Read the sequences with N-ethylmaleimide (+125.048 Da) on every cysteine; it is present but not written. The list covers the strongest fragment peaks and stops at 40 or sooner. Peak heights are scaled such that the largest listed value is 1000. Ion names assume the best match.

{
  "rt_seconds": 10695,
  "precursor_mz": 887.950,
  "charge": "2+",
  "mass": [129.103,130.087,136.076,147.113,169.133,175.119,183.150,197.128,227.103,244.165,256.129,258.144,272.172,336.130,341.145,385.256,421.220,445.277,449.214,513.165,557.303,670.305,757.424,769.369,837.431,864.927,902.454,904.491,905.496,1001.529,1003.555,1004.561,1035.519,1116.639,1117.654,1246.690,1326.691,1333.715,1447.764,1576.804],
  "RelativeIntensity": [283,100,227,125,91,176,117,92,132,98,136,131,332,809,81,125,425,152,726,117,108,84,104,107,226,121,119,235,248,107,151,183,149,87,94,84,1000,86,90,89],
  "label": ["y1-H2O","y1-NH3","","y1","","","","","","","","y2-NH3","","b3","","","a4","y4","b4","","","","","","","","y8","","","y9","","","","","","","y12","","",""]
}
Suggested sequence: [Gln->pyro-Glu]-QSHLPDLVNDIDGIQK, 90%
Modified residues: cyclisation to pyroglutamate on the N-terminus; Chemical formula: C77H123N21O27; Calculated mass: 1773.8897 Da; Matched intensity: 50%; Bond coverage: 6 of 15; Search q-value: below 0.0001; Protein match: CCR4-NOT transcription complex subunit 4 (Cnot4, M9PB92); Residues whose order the peaks leave open: Q1-H3, P5-L7, N9-D12, G13-Q15
Probably mixed in: VPENSELVFTVGDIPR/2 at m/z 886.47, with y1 175.119, b2 197.128, y2 272.172, y3 385.256, y5 557.303, y7 757.424, b7 769.369, y8 904.491, y9 1003.555, y10 1116.639

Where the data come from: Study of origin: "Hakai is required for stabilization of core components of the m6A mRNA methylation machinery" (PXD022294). The sample was prepared from Drosophila melanogaster. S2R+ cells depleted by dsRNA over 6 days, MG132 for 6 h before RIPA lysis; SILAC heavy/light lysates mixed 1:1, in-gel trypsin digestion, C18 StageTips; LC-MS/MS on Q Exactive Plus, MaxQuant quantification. Sample details: strain: S2R+; material: cells; genotype: control knockdown (lacZ dsRNA). Digestion: trypsin. Run on Q Exactive Plus, fragmented with HCD.